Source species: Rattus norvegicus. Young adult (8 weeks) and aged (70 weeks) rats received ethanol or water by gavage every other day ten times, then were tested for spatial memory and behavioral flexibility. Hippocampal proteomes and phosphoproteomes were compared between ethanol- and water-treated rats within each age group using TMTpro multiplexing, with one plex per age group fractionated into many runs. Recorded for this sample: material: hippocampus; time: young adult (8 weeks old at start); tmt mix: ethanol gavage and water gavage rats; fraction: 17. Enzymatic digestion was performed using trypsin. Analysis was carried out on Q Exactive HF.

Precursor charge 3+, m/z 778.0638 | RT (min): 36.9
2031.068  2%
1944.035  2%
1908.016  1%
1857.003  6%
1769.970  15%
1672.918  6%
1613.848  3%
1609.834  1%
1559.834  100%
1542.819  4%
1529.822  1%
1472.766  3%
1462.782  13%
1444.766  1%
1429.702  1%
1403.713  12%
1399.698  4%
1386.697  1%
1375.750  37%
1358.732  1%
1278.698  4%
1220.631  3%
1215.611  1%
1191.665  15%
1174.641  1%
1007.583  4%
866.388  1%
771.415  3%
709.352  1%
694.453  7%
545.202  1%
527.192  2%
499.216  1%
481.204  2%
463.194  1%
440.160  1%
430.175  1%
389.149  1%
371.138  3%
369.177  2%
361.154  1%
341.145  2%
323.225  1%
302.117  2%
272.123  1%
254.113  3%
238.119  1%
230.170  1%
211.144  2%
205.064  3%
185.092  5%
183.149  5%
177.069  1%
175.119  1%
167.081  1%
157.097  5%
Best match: M[Oxidation]GPSSSPIPSPSPSPTDSK[TMTpro]R, 0.98
Modifications: oxidation on M1 and a TMTpro tag on K19
Calculated mass: 2331.1701 Da
Precursor error: -0.2 ppm
Matched intensity: 86%
Cleavages seen: 14 of 19
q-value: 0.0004
Protein: Protein kinase C gamma type (Prkcg, P63319)
Annotated peaks:
internal PS-CO 157.10
internal PS-H2O 167.08
y1 175.12
a2 177.07
internal PI-CO 183.15
internal PS 185.09
b2 205.06
internal PI 211.14
b3-CH4SO 238.12
internal PSS-H2O 254.11
internal PSS 272.12
b3 302.12
a4 361.15
internal PSPS 369.18
b4-H2O 371.14
b4 389.15
b6-CH4SO 499.22
b6-H2O 545.20
y3 694.45
b8-CH4SO 709.35
y12-H2O^2 771.42
y6 1007.58
y8-NH3 1174.64
y8 1191.67
y9 1278.70
y10-NH3 1358.73
y10 1375.75
y11-H2O 1444.77
y11 1462.78
y12-NH3 1542.82
y12 1559.83
y13 1672.92
y14 1769.97
y15 1857.00
y16 1944.04
y17 2031.07